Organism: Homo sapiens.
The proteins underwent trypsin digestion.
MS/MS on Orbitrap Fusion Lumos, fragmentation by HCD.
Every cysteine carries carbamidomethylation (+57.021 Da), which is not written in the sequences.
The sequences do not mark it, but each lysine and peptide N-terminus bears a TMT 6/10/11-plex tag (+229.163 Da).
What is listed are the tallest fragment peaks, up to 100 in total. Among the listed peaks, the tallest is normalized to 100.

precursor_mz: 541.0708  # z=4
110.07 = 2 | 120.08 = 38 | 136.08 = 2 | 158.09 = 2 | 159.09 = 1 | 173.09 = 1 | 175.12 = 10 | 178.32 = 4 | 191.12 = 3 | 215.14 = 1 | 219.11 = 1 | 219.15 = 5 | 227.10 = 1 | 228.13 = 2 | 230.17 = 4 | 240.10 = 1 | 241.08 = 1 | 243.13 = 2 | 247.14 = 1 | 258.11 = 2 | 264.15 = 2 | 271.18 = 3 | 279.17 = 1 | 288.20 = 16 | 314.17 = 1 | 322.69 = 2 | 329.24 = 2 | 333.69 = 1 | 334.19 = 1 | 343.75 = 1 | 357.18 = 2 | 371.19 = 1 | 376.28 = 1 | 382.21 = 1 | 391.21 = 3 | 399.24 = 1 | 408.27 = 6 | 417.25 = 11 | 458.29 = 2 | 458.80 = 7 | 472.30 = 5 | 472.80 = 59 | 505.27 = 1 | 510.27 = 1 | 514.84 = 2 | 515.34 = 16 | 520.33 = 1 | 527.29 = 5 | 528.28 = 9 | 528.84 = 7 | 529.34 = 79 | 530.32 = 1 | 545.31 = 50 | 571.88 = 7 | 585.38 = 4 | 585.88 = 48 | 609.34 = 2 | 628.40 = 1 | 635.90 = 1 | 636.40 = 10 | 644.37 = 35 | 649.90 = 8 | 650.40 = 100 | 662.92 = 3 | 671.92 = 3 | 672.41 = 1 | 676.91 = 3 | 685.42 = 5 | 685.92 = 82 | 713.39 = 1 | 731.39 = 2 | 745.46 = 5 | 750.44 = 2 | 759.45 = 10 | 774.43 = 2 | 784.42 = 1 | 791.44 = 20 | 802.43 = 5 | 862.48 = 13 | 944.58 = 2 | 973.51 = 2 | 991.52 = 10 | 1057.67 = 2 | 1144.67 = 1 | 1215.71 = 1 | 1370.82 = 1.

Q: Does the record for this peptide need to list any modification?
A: No modifications to list.

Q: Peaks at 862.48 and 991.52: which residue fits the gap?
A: Difference 129.04, in line with glutamate (E) (residue mass 129.04).

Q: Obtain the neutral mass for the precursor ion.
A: 2160.254 Da = 4 × (m/z − 1.00728).

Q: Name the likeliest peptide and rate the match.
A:
1. VKEEIIEAFVQELR (firm, 99%)

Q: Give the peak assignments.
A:
y1: 175.12
y2: 288.20
y3: 417.25
y4: 545.31
y5: 644.37
y5(2+): 322.69
y6: 791.44
y7: 862.48
y8: 991.52
b1: 329.24
b2(2+): 343.75
b3(2+): 408.27
b4: 944.58
b4(2+): 472.80
b5: 1057.67
b5(2+): 529.34
b6(2+): 585.88
b7(2+): 650.40
b8: 1370.82
b8(2+): 685.92
b9(2+): 759.45
y1-NH3: 158.09
y2-NH3: 271.18
y3-H2O: 399.24
y4-H2O: 527.29
y4-NH3: 528.28
y4-H2O(2+): 264.15
y5-NH3(2+): 314.17
y8-H2O: 973.51
b5-H2O(2+): 520.33
b8-H2O(2+): 676.91
b9-H2O(2+): 750.44
internal AF-CO: 191.12
internal EI-CO: 215.14
internal AF: 219.11
internal FV-CO: 219.15
internal VQ: 228.13
internal QE-H2O: 240.10
internal EI: 243.13
internal FV: 247.14
internal QE: 258.11
internal VQE: 357.18
internal QEL: 371.19
imm F: 120.08
tag ion: 230.17

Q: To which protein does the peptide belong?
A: Vasodilator-stimulated phosphoprotein (VASP, P50552), residues 362 to 375.

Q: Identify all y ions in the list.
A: y1, y2, y3, y4, y5, y6, y7 and y8.